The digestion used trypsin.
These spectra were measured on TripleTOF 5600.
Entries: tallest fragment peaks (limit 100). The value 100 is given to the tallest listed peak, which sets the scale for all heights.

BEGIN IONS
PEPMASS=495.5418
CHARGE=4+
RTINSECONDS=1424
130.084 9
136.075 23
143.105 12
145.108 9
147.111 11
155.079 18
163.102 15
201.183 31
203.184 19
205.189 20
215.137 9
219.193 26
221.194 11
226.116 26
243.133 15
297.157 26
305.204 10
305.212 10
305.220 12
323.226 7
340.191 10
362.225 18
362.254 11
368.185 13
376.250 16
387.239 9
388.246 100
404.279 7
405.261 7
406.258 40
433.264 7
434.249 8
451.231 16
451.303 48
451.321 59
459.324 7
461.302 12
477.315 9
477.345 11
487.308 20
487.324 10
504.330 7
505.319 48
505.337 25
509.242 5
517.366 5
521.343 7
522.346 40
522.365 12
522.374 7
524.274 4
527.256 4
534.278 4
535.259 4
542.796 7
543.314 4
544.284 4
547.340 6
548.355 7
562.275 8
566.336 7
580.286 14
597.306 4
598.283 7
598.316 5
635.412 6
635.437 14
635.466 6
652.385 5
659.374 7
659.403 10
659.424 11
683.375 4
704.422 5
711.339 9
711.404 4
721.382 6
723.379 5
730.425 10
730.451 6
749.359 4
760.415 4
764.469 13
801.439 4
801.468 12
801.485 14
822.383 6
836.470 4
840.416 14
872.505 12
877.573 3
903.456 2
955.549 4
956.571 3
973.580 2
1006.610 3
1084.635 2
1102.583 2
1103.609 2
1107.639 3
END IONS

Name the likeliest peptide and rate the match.
[iTRAQ8plex]-TVPGAAATEIELAK[iTRAQ8plex] [0.99]

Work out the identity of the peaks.
226.12 (int(PGA)), 297.16 (int(PGAA)), 305.21 (cleaved tag), 406.26 (b1), 451.32 (y1), 477.35 (a2), 487.32 (b2-H2O), 505.34 (b2), 522.35 (y2), 635.44 (y3), 652.39 (y10-NH3(2+)), 659.40 (b4), 730.45 (b5), 764.47 (y4), 801.49 (b6), 872.51 (b7), 877.57 (y5), 955.55 (b8-H2O), 973.58 (b8), 1006.61 (y6), 1084.64 (b9-H2O), 1102.58 (b9), 1107.64 (y7)